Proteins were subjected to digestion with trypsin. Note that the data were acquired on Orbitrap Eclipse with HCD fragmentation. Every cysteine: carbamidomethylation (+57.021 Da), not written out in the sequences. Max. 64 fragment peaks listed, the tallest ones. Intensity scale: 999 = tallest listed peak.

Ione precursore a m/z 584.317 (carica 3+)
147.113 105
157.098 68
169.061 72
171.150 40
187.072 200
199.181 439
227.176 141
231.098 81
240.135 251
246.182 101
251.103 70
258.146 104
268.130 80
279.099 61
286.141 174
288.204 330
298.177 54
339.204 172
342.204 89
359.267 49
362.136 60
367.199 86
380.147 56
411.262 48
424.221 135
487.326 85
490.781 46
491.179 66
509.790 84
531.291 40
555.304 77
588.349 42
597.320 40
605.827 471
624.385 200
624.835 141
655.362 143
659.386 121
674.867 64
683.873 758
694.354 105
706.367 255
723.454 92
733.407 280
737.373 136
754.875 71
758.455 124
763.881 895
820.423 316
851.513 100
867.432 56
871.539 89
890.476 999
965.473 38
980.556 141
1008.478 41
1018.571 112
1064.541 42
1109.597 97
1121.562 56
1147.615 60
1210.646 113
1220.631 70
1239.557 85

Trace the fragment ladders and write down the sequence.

For the precursor at m/z 584.317 in charge state 3+, the neutral mass is 1749.929 Da.

From the C-terminus, the y series, with water plus one proton (19.018) as its origin:
y1 147.113: +128.095 = K
y2 246.182: +99.069 = V
y3 359.267: +113.085 = L/I
y4 487.326: +128.059 = Q
y5 624.385: +137.059 = H
y6 723.454: +99.069 = V
y7 851.513: +128.059 = Q
y8 980.556: +129.043 = E
y9 1109.597: +129.041 = E
y10 1210.646: +101.049 = T
From the last y ion to the whole peptide (MH+): 540.29 = a gap of unknown composition

b ladder (N-terminus first), start = proton (1.007):
b ion 187.072: +186.065 = perhaps W, or A + D, or E + G (order unknown)
b ion 286.141: +99.069 = V

b 286.141 plus y 1210.646 differs from the neutral mass plus two protons by 255.16 = perhaps R + V (order unknown)

Result: <186.065>V<255.16>TEEQVHQLVK, incomplete where a mass is shown. Leu and Ile weigh the same, so both are written L.

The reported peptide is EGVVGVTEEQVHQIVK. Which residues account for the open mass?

EG weighs 186.064, for the gap of 186.065.
VGV weighs 255.158, for the gap of 255.16.
The peptide's calculated mass is 1749.926 Da.

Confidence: very strong
Ions assigned:
147.113	y1
169.061	b2-H2O
187.072	b2
246.182	y2
258.146	a3
268.130	b3-H2O
286.141	b3
359.267	y3
367.199	b4-H2O
424.221	b5-H2O
487.326	y4
490.781	y8++
555.304	y9++
597.320	y10-NH3++
605.827	y10++
624.385	y5
655.362	y11++
674.867	y12-H2O++
683.873	y12++
723.454	y6
733.407	y13++
851.513	y7
980.556	y8
1109.597	y9
1210.646	y10
Probable co-eluting peptide: LLDYTEKPVYQDLR, charge 3, m/z 584.98; its peaks: b2 227.176, y2 288.204, b3 342.204, y4 531.291, y5 694.354, y7 890.476, y8 1018.571, y9 1147.615